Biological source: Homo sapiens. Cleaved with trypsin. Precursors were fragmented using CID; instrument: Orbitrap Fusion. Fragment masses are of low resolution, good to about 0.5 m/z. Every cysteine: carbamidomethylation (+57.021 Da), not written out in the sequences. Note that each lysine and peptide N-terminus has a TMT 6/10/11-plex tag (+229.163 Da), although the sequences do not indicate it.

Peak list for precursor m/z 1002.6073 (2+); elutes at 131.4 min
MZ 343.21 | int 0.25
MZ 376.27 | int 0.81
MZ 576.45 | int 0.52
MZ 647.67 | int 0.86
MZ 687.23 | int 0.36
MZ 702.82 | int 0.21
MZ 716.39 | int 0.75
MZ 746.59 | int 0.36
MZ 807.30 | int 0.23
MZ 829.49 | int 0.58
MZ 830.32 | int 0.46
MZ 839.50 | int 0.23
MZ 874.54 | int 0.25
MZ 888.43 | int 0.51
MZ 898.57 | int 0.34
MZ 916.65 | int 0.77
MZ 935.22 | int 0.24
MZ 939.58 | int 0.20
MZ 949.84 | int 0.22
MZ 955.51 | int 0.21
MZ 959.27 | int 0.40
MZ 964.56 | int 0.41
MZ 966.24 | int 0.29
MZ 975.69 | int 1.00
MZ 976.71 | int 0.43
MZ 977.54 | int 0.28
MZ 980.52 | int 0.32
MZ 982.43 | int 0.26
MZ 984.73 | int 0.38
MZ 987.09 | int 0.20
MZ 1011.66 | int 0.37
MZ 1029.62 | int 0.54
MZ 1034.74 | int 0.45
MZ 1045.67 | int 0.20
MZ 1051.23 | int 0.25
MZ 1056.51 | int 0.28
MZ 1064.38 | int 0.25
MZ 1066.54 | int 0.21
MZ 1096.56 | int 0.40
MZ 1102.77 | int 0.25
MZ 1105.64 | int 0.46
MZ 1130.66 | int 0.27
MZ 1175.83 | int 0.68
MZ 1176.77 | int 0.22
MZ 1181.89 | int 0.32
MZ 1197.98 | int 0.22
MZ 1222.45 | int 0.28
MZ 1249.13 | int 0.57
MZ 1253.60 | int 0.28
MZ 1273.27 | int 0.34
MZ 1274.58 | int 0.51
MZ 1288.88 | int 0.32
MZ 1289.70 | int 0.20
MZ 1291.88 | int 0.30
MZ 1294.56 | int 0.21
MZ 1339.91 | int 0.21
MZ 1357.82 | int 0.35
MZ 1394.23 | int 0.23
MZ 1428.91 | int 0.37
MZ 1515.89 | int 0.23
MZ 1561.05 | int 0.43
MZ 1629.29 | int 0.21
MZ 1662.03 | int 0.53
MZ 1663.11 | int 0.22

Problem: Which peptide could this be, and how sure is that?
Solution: LTGSQLSITQVASIK (near certain)

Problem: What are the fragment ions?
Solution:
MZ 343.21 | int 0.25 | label b1+
MZ 376.27 | int 0.81 | label y1+
MZ 576.45 | int 0.52 | label y3+
MZ 647.67 | int 0.86 | label y4+
MZ 687.23 | int 0.36 | label ?
MZ 702.82 | int 0.21 | label ?
MZ 716.39 | int 0.75 | label b5+
MZ 746.59 | int 0.36 | label y5+
MZ 807.30 | int 0.23 | label ?
MZ 829.49 | int 0.58 | label b6+
MZ 830.32 | int 0.46 | label ?
MZ 839.50 | int 0.23 | label ?
MZ 874.54 | int 0.25 | label y6+
MZ 888.43 | int 0.51 | label ?
MZ 898.57 | int 0.34 | label b7-H2O+
MZ 916.65 | int 0.77 | label b7+
MZ 935.22 | int 0.24 | label ?
MZ 939.58 | int 0.20 | label ?
MZ 949.84 | int 0.22 | label ?
MZ 955.51 | int 0.21 | label ?
MZ 959.27 | int 0.40 | label ?
MZ 964.56 | int 0.41 | label ?
MZ 966.24 | int 0.29 | label ?
MZ 975.69 | int 1.00 | label y7+
MZ 976.71 | int 0.43 | label y7+ iso1
MZ 977.54 | int 0.28 | label ?
MZ 980.52 | int 0.32 | label ?
MZ 982.43 | int 0.26 | label ?
MZ 984.73 | int 0.38 | label ?
MZ 987.09 | int 0.20 | label ?
MZ 1011.66 | int 0.37 | label b8-H2O+
MZ 1029.62 | int 0.54 | label b8+
MZ 1034.74 | int 0.45 | label ?
MZ 1045.67 | int 0.20 | label ?
MZ 1051.23 | int 0.25 | label ?
MZ 1056.51 | int 0.28 | label ?
MZ 1064.38 | int 0.25 | label ?
MZ 1066.54 | int 0.21 | label ?
MZ 1096.56 | int 0.40 | label ?
MZ 1102.77 | int 0.25 | label a9+
MZ 1105.64 | int 0.46 | label ?
MZ 1130.66 | int 0.27 | label b9+
MZ 1175.83 | int 0.68 | label y9+
MZ 1176.77 | int 0.22 | label y9+ iso1
MZ 1181.89 | int 0.32 | label ?
MZ 1197.98 | int 0.22 | label ?
MZ 1222.45 | int 0.28 | label ?
MZ 1249.13 | int 0.57 | label ?
MZ 1253.60 | int 0.28 | label ?
MZ 1273.27 | int 0.34 | label ?
MZ 1274.58 | int 0.51 | label ?
MZ 1288.88 | int 0.32 | label y10+
MZ 1289.70 | int 0.20 | label y10+ iso1
MZ 1291.88 | int 0.30 | label ?
MZ 1294.56 | int 0.21 | label ?
MZ 1339.91 | int 0.21 | label b11-H2O+
MZ 1357.82 | int 0.35 | label b11+
MZ 1394.23 | int 0.23 | label ?
MZ 1428.91 | int 0.37 | label b12+
MZ 1515.89 | int 0.23 | label b13+
MZ 1561.05 | int 0.43 | label y13+
MZ 1629.29 | int 0.21 | label ?
MZ 1662.03 | int 0.53 | label y14+
MZ 1663.11 | int 0.22 | label y14+ iso1

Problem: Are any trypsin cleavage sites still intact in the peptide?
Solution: There are none.